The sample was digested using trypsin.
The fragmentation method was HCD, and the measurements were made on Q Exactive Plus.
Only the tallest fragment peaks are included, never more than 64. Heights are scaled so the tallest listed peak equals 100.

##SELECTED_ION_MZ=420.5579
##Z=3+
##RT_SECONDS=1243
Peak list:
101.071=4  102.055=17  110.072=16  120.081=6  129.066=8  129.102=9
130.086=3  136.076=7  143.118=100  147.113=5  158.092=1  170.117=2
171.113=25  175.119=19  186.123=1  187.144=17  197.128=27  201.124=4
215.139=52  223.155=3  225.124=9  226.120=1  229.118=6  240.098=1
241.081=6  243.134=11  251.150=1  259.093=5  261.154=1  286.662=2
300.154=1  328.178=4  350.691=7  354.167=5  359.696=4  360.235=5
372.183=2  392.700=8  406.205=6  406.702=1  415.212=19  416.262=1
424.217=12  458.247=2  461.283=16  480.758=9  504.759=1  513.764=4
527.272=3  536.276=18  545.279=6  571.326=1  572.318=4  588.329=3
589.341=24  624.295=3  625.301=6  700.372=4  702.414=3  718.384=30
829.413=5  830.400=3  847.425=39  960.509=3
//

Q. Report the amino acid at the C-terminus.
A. Arginine, symbol R.

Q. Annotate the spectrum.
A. y1 at 175.119, y2 at 360.235, y3 at 461.283, y4 at 589.341, y5 at 718.384, y5^2+ at 359.696, y6 at 847.425, y6^2+ at 424.217, y7 at 960.509, y7^2+ at 480.758, y8^2+ at 545.279, b2 at 171.113, b3 at 300.154, y1-17 at 158.092, y4-18 at 571.326, y4-17 at 572.318, y4-17^2+ at 286.662, y5-18 at 700.372, y5-18^2+ at 350.691, y6-18 at 829.413, y6-17 at 830.400, y6-18^2+ at 415.212, y8-18^2+ at 536.276, a2 at 143.118, int(VE-28) at 201.124, int(EI-28) at 215.139, int(EI-18) at 225.124, int(VE) at 229.118, int(EE-18) at 241.081, int(EI) at 243.134, int(EE) at 259.093, immonium Q at 101.071, immonium E at 102.055

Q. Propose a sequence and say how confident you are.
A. AVEIEEQTK[+57.0215]R 90%

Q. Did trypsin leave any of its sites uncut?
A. The peptide contains none.